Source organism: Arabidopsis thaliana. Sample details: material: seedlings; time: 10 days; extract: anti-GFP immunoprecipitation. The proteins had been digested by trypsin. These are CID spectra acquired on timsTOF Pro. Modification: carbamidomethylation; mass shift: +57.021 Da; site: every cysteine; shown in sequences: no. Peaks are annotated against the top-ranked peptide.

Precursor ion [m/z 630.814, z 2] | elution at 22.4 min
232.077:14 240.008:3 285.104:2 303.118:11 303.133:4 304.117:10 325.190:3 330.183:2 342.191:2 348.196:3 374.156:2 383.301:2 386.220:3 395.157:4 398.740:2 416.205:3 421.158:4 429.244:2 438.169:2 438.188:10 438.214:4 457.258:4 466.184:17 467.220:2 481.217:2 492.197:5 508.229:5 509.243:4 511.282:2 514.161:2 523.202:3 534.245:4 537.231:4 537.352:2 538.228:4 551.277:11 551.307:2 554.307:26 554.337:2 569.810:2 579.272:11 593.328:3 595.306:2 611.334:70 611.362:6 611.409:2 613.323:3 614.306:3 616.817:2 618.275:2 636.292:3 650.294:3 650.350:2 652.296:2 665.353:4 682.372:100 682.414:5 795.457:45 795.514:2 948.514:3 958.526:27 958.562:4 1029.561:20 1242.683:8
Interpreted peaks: 232.08 (b2), 285.10 (b3-H2O), 303.12 (b3), 348.20 (int AYI), 386.22 (y3), 438.19 (a4), 457.26 (y4), 466.18 (b4), 508.23 (int CAYI), 554.31 (y5), 579.27 (b5), 595.31 (y11²⁺), 611.33 (y6), 665.35 (y7-NH3), 682.37 (y7), 795.46 (y8), 958.53 (y9), 1029.56 (y10)
Best match: ACAYIAGPAPNR - 99%
Modifications: only the fixed ones | Formula: C54H85N17O16S | Calculated monoisotopic mass: 1259.6081 Da | Bond coverage: 9 of 11 | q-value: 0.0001 | Precursor neutral mass: 1259.613 Da | Residues the ladder does not order: P10-R12